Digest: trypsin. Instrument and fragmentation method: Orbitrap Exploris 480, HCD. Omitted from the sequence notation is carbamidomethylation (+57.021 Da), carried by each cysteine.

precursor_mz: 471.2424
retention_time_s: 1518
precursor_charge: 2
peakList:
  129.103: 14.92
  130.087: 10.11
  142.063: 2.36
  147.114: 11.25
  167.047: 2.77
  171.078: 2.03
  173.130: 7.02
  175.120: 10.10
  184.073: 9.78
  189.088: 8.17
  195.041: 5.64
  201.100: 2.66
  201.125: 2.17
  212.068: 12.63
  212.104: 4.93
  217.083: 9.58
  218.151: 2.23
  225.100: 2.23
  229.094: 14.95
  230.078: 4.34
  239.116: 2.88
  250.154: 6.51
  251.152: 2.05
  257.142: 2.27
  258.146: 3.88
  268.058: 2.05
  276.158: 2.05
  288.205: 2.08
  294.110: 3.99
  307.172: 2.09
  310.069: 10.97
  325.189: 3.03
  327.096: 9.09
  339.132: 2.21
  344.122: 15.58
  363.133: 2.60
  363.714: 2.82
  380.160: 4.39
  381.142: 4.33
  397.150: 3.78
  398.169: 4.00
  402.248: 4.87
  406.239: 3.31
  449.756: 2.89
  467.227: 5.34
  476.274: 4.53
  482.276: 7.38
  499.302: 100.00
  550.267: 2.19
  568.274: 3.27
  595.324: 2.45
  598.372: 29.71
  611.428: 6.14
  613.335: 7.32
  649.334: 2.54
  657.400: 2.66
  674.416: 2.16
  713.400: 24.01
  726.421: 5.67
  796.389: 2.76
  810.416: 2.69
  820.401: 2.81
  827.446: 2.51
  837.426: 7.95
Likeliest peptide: NNDVPNIR [99%]
Chemical formula: C38H64N14O14
Backbone bonds with an ion: 7 of 7
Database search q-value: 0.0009
Ions assigned:
  175.120 y1
  201.100 a2
  212.068 b2-NH3
  212.104 PN internal
  229.094 b2
  230.078 ND internal
  250.154 y4++
  288.205 y2
  325.189 PNI internal
  327.096 b3-NH3
  344.122 b3
  402.248 y3
  482.276 y4-NH3
  499.302 y4
  598.372 y5
  713.400 y6
  810.416 y7-NH3
  827.446 y7